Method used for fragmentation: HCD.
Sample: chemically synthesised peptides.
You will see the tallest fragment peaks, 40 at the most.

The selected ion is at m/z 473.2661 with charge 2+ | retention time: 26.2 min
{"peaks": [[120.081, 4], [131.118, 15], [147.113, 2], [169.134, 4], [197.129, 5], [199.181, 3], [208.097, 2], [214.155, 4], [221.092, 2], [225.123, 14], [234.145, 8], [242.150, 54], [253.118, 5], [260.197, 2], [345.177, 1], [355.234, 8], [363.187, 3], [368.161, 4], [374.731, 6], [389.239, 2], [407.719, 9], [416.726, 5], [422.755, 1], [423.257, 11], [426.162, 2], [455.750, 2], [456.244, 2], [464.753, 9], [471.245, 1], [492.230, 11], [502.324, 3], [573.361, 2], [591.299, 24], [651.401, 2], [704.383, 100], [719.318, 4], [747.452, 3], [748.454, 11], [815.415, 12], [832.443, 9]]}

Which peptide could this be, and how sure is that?
LQLVEESK
Confidence in the match: 99%

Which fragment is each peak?
y1+ 147.113
y2+ 234.145
y3+ 363.187
y4+ 492.230
y5+ 591.299
y6+ 704.383
y7+ 832.443
y7++ 416.726
b2+ 242.150
b3+ 355.234
y3-H2O+ 345.177
y7-NH3+ 815.415
y7-H2O++ 407.719
b2-NH3+ 225.123
a2+ 214.155
p-NH3++ 464.753
internal LVEE 471.245

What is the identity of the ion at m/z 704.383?
m/z 704.383 is assigned as y6+, that is, the last 6 residues (LVEESK), charge 1+.

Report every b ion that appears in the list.
b2 and b3.